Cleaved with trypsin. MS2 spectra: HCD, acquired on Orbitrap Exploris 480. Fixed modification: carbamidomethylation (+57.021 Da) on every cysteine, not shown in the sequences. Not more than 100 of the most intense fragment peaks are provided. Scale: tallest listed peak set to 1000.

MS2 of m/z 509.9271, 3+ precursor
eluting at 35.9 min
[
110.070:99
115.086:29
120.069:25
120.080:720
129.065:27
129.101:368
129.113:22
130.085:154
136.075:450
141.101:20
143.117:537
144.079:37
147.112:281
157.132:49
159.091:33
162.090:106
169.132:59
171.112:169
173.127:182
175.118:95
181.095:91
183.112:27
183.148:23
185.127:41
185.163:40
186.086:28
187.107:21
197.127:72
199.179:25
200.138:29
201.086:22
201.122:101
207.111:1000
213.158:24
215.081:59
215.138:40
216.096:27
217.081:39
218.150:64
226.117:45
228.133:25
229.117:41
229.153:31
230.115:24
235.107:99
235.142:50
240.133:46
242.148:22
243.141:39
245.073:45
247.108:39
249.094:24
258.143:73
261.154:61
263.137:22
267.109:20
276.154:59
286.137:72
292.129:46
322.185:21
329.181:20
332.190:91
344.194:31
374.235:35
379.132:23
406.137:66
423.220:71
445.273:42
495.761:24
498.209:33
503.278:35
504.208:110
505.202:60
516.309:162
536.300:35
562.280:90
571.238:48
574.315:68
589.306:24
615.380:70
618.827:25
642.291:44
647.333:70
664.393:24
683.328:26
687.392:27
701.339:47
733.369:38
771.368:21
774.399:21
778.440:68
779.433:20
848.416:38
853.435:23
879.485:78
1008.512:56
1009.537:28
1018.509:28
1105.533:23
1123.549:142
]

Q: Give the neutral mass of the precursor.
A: Evaluating 3 × (m/z − 1.00728) gives 1526.759 Da.

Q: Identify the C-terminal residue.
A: Lysine (K).

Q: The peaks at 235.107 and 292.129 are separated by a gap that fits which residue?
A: Delta = 57.022; match: glycine (G) (residue mass 57.021).

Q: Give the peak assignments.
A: {"147.112": "y(1)", "276.154": "y(2)", "423.220": "y(3)", "536.300": "y(4)", "664.393": "y(5)", "778.440": "y(6)", "879.485": "y(7)", "1008.512": "y(8)", "1123.549": "y(9)", "562.280": "y(9)++", "618.827": "y(10)++", "647.333": "y(11)++", "235.107": "b(2)", "292.129": "b(3)", "1105.533": "b(10)", "129.101": "y(1)-H2O", "130.085": "y(1)-NH3", "258.143": "y(2)-H2O", "495.761": "y(8)-H2O++", "207.111": "a(2)", "286.137": "int. GID", "120.080": "imm(F)"}

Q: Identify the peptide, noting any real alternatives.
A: SFGIDETNKLFEK (99%)

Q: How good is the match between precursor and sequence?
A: By calculation the m/z is 509.9278, which means an error of -1.4 ppm.